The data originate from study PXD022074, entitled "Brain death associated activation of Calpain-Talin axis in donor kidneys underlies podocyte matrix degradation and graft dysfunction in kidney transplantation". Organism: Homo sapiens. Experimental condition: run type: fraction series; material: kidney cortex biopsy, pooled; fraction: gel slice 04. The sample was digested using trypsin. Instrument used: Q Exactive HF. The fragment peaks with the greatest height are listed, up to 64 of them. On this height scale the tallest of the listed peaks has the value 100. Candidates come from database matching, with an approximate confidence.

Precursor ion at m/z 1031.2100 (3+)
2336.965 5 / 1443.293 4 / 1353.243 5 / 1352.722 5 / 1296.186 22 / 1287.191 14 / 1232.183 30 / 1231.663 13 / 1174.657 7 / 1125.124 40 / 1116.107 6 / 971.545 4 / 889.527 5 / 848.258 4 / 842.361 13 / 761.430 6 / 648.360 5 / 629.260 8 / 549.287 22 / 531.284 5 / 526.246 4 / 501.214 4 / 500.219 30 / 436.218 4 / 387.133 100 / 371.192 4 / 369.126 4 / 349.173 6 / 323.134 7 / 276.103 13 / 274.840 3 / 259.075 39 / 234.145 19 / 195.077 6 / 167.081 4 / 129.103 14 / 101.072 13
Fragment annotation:
101.072 → a1
129.103 → y1-H2O
234.145 → y2
349.173 → y3
371.192 → int(QLE)
531.284 → y5-H2O
549.287 → y5
648.360 → y6
761.430 → y7
889.527 → y8
1116.107 → y20-H2O++
1125.124 → y20++
1174.657 → y21++
1231.663 → y22++
1287.191 → y23-H2O++
1296.186 → y23++
1352.722 → y24++
Putative peptide: QMQLENVSVALEFLDRESIKLVSIDSK
Confidence: 0.90
Formula: C135H227N35O45S; Calculated mass: 3090.6271 Da; Matched intensity: 42%; Bond coverage: 11 of 26; Precursor neutral mass: 3090.608 Da; Stretches of unproven order: Q1-Q3, S8-I19, S23-I24, S26-K27